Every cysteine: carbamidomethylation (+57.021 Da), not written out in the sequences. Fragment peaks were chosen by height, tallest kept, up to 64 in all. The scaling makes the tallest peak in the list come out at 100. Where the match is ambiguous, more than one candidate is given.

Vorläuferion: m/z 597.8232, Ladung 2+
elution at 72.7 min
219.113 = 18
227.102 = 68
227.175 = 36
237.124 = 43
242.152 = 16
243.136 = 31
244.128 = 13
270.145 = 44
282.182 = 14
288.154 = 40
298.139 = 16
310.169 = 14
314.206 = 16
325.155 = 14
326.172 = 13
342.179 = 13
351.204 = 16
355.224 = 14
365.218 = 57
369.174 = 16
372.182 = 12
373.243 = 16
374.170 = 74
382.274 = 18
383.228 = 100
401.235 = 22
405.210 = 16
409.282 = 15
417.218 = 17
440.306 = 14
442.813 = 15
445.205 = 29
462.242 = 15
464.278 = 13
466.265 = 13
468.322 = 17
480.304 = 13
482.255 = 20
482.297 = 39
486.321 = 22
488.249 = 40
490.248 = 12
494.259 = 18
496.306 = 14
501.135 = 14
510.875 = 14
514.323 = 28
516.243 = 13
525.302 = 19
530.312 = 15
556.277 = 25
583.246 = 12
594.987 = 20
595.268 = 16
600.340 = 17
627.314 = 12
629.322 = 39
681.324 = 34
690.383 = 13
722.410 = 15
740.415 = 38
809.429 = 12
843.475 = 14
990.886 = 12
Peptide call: LLSSIPEFAAF (confident, 99%)
Modifications: none
Precursor mass error: -1.2 ppm
From protein: Coatomer subunit gamma (At4g34450, Q0WW26)
Protein positions: 625-635
Peptide ends: one end was not made by the enzyme
Order taken from the database: P6-E7, F8-A9, A10-F11
Interpreted peaks:
219.113 = 18 "y2-H2O"
227.102 = 68 "?"
227.175 = 36 "b2"
237.124 = 43 "y2"
242.152 = 16 "?"
243.136 = 31 "?"
244.128 = 13 "?"
270.145 = 44 "LSS-H2O internal"
282.182 = 14 "?"
288.154 = 40 "LSS internal"
298.139 = 16 "?"
310.169 = 14 "?"
314.206 = 16 "b3"
325.155 = 14 "?"
326.172 = 13 "?"
342.179 = 13 "?"
351.204 = 16 "?"
355.224 = 14 "?"
365.218 = 57 "?"
369.174 = 16 "?"
372.182 = 12 "?"
373.243 = 16 "a4"
374.170 = 74 "PEF internal"
382.274 = 18 "?"
383.228 = 100 "b4-H2O"
401.235 = 22 "b4"
405.210 = 16 "?"
409.282 = 15 "?"
417.218 = 17 "?"
440.306 = 14 "?"
442.813 = 15 "?"
445.205 = 29 "PEFA internal"
462.242 = 15 "?"
464.278 = 13 "?"
466.265 = 13 "?"
468.322 = 17 "?"
480.304 = 13 "?"
482.255 = 20 "?"
482.297 = 39 "?"
486.321 = 22 "?"
488.249 = 40 "?"
490.248 = 12 "?"
494.259 = 18 "?"
496.306 = 14 "b5-H2O"
501.135 = 14 "?"
510.875 = 14 "?"
514.323 = 28 "b5"
516.243 = 13 "PEFAA internal"
525.302 = 19 "?"
530.312 = 15 "?"
556.277 = 25 "?"
583.246 = 12 "?"
594.987 = 20 "?"
595.268 = 16 "?"
600.340 = 17 "?"
627.314 = 12 "?"
629.322 = 39 "?"
681.324 = 34 "y6"
690.383 = 13 "?"
722.410 = 15 "b7-H2O"
740.415 = 38 "b7"
809.429 = 12 "?"
843.475 = 14 "?"
990.886 = 12 "?"

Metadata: Species sampled: Arabidopsis thaliana. The peptides come from proteins digested with trypsin. Mass spectrometer: maXis.